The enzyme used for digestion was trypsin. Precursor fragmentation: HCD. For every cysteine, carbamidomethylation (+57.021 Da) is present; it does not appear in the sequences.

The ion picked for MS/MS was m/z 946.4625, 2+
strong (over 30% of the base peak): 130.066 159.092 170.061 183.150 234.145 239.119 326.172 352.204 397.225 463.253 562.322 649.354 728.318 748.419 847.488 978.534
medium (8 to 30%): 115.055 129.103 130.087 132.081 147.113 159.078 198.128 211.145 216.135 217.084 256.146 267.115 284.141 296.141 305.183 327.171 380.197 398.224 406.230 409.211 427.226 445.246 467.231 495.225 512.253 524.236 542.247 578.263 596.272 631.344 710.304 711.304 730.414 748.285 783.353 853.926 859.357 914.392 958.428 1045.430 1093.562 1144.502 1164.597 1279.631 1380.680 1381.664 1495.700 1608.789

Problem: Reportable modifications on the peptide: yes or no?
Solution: Nope.

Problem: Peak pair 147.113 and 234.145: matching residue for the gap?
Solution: The gap equals 87.032 and corresponds to serine (S), which has a residue mass of 87.032.

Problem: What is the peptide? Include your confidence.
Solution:
1) WPLDTDADMVVSVGTASK [very high]

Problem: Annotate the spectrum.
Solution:
| m/z | ion |
|---|---|
| 649.354 | y7 |
| 463.253 | y5 |
| 748.419 | y8 |
| 397.225 | b3 |
| 326.172 | internal PLD |
| 159.092 | imm W |
| 978.534 | y10 |
| 562.322 | y6 |
| 234.145 | y2 |
| 183.150 | internal PL-CO |
| 847.488 | y9 |
| 1164.597 | y12 |
| 1093.562 | y11 |
| 542.247 | internal PLDTD |
| 1495.700 | y15 |
| 256.146 | a2 |
| 305.183 | y3 |
| 129.103 | y1-H2O |
| 1279.631 | y13 |
| 284.141 | b2 |
| 445.246 | y5-H2O |
| 406.230 | y4 |
| 512.253 | b4 |
| 211.145 | internal PL |
| 1380.680 | y14 |
| 216.135 | y2-H2O |
| 631.344 | y7-H2O |
| 1045.430 | b9 |
| 914.392 | b8 |
| 1144.502 | b10 |
| 130.087 | y1-NH3 |
| 147.113 | y1 |
| 730.414 | y8-H2O |
| 159.078 | internal GT |
| 1608.789 | y16 |
| 217.084 | internal DT |

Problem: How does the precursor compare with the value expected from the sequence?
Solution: Expected m/z 946.4589; deviation +3.8 ppm.

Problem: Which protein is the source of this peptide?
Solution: Protein-arginine deiminase type-1 (PADI1, Q9ULC6), residues 68 to 85.